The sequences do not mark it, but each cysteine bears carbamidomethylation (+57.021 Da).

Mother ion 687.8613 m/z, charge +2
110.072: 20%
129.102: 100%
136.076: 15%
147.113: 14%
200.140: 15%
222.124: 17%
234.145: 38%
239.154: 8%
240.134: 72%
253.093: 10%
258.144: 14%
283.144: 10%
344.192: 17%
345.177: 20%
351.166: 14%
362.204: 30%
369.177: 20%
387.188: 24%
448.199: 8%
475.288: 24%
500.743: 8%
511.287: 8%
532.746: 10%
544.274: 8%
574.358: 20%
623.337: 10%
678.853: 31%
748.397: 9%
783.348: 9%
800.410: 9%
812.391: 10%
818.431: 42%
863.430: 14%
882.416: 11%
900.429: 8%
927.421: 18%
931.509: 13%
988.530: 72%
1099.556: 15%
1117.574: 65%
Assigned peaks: 147.113 -> y1+, 234.145 -> y2+, 362.204 -> y3+, 475.288 -> y4+, 574.358 -> y5+, 818.431 -> y7+, 931.509 -> y8+, 988.530 -> y9+, 1117.574 -> y10+, 623.337 -> y11++, 258.144 -> b2+, 387.188 -> b3+, 900.429 -> b8+, 129.102 -> y1-H2O+, 344.192 -> y3-H2O+, 345.177 -> y3-NH3+, 800.410 -> y7-H2O+, 1099.556 -> y10-H2O+, 240.134 -> b2-H2O+, 369.177 -> b3-H2O+, 783.348 -> b7-H2O+, 882.416 -> b8-H2O+, 678.853 -> p-H2O++
Peptide call: EKEGLEDVIQSK
Estimated confidence: very strong
Modifications: none; Molecular formula: C58H99N15O23; Monoisotopic mass: 1373.7038 Da; Precursor error: +3.1 ppm; Explained intensity: 77%; Bonds covered: 10 of 11; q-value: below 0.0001; From protein: MEI5 protein (SMACR_08410, A0A8S8ZLR3); Protein positions: 141-152; Protein's organism: Sordaria macrospora; Precursor neutral mass: 1373.708 Da; Residues whose order the peaks leave open: E6-D7

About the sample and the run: Organism(s): Sordaria macrospora. The sample: strain: R19027 (wild type); genotype: wild type; genome: PRJNA391581; material: mycelium; time: 7 days; medium: BMM liquid medium; method: trypsin digestion, pH 8. Protease: trypsin.